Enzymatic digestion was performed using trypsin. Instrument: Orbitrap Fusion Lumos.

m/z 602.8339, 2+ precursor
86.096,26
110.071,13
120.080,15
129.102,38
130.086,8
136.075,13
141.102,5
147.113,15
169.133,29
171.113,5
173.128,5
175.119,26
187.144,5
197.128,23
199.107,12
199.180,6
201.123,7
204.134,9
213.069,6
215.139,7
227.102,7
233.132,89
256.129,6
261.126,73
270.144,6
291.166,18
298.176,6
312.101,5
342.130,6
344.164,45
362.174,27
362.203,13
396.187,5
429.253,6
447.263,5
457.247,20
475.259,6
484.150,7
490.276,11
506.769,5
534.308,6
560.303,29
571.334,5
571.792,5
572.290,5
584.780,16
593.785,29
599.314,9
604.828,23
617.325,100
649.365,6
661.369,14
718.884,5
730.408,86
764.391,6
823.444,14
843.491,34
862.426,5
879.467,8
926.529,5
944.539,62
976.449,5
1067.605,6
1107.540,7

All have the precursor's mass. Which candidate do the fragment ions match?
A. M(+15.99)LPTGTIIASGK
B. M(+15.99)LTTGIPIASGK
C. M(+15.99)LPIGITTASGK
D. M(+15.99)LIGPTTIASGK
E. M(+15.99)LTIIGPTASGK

E (M(+15.99)LTIIGPTASGK). Matched b and y ion counts: 6 for A, 8 for B, 6 for C, 6 for D and 12 for E.

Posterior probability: 0.99
Fragment assignments: 86.10 is immonium L/I | 129.10 is y1-H2O | 130.09 is y1-NH3 | 147.11 is y1 | 171.11 is IG internal | 187.14 is LT-CO internal | 197.13 is b2-CH4SO | 199.11 is PT internal | 204.13 is y2 | 215.14 is LT internal | 233.13 is a2 | 256.13 is GPT internal | 261.13 is b2 | 270.14 is PTA internal | 291.17 is y3 | 298.18 is b3-CH4SO | 344.16 is b3-H2O | 362.17 is b3 | 362.20 is y4 | 447.26 is a4 | 457.25 is b4-H2O | 475.26 is b4 | 560.30 is y6 | 599.31 is y7-H2O | 617.33 is y7 | 730.41 is y8 | 843.49 is y9 | 926.53 is y10-H2O | 944.54 is y10